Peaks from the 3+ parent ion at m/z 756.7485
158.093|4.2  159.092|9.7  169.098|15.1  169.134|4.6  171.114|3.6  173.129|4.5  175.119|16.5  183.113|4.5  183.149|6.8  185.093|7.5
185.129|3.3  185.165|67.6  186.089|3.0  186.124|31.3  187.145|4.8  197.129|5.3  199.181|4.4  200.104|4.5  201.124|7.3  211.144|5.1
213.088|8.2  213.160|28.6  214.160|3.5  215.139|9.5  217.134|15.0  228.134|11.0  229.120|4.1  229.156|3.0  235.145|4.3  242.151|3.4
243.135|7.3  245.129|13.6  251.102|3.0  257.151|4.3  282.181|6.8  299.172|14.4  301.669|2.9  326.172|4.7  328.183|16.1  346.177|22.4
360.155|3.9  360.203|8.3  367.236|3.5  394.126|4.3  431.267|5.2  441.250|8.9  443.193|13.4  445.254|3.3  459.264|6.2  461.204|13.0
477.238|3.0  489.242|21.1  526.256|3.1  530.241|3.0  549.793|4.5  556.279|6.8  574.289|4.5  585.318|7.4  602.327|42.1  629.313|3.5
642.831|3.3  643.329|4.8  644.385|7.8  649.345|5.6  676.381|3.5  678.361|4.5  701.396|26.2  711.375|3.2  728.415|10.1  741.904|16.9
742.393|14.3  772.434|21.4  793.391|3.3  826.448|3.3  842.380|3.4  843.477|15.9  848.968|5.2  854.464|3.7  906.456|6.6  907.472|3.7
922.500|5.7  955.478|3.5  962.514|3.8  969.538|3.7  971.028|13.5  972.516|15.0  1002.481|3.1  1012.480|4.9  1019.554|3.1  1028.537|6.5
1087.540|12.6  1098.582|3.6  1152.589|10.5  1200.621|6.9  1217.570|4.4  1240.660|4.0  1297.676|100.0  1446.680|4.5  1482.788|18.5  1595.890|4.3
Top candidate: VLDPFTIK(+57.02)PLDEAAVLENAR
Confidence: fairly high, 90%
Alternative assignments: none found
Calculated monoisotopic mass: 2267.2161 Da
Error: +3.3 ppm
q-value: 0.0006
Stretches of unproven order: V1-L2, N18-A19
Labelled peaks:
- 158.093: y1-NH3
- 171.114: internal-AV
- 175.119: y1
- 183.149: internal-PL-CO
- 185.093: internal-DP-CO
- 185.165: a2
- 186.089: internal-NA
- 187.145: internal-TI-CO
- 197.129: internal-TI-H2O
- 201.124: internal-LD-CO
- 211.144: internal-PL
- 213.088: internal-DP
- 213.160: b2
- 215.139: internal-TI
- 229.120: internal-LD
- 242.151: internal-AAV
- 243.135: internal-LE
- 245.129: y4 2+
- 301.669: y5 2+
- 326.172: internal-LDP
- 328.183: b3
- 346.177: internal-PFT
- 360.155: internal-DPF
- 360.203: y3
- 459.264: internal-PFTI
- 461.204: internal-DPFT
- 489.242: y4
- 526.256: internal-PLDEA
- 602.327: y5
- 649.345: y12 2+
- 701.396: y6
- 741.904: y13 2+
- 772.434: y7
- 826.448: y8-NH3
- 843.477: y8
- 848.968: y15 2+
- 922.500: y16 2+
- 955.478: y9-NH3
- 962.514: y17-NH3 2+
- 971.028: y17 2+
- 972.516: y9
- 1019.554: y18-H2O 2+
- 1028.537: y18 2+
- 1087.540: y10
- 1200.621: y11
- 1297.676: y12
- 1482.788: y13
- 1595.890: y14

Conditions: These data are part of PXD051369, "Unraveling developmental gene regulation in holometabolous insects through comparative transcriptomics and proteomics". Species: Bombyx mori. Recorded for this sample: material: whole animal; time: egg, freshly laid (white); stage: egg. The enzyme used for digestion was trypsin. Fragmentation: HCD; instrument: Orbitrap Exploris 480.